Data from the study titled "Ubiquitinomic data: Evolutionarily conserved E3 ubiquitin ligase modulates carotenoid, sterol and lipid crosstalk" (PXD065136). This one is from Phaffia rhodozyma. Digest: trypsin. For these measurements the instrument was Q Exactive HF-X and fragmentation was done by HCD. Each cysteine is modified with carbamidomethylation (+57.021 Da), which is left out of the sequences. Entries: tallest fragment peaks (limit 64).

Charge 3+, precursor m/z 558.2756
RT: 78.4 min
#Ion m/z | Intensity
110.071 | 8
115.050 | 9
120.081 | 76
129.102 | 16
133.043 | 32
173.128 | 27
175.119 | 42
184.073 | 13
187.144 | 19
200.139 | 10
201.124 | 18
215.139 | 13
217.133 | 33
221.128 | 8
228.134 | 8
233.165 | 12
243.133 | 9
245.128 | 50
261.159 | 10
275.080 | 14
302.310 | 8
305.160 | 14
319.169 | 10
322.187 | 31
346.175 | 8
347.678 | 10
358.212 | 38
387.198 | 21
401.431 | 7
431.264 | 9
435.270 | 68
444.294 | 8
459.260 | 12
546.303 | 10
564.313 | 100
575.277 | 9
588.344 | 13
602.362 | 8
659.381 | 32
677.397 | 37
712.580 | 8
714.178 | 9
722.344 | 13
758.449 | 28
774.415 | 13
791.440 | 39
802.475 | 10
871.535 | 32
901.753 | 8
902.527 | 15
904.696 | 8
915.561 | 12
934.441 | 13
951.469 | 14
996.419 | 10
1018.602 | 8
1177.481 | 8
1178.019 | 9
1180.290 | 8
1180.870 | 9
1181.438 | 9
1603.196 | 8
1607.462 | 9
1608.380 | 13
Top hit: SGK(+114.04)STFCNLEIFR
Probability: 99%
Modified residues: a diglycine remnant of ubiquitin on K3 | Chemical formula: C72H113N21O23S | Cleavages seen: 9 of 12 | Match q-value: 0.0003 | Observed mass: 1671.805 Da | Order not shown by the fragments: S1-K3, S4-T5
Annotation: 564.313 (y(4)+), 120.081 (Imm-F), 435.270 (y(3)+), 175.119 (y(1)+), 791.440 (y(6)+), 677.397 (y(5)+), 133.043 (Imm-C(cam)), 659.381 (y(5)-H2O+), 322.187 (y(2)+), 387.198 (b(3)+), 305.160 (y(2)-NH3+), 275.080 (int(CN)), 951.469 (y(7)+), 774.415 (y(6)-NH3+), 215.139 (int(LE-CO)), 722.344 (b(6)+), 934.441 (y(7)-NH3+), 233.165 (int(IF-CO)), 261.159 (int(IF)), 996.419 (b(8)+), 200.139 (int(NL-CO)), 546.303 (y(4)-H2O+), 575.277 (b(5)+), 243.133 (int(LE)), 228.134 (int(NL))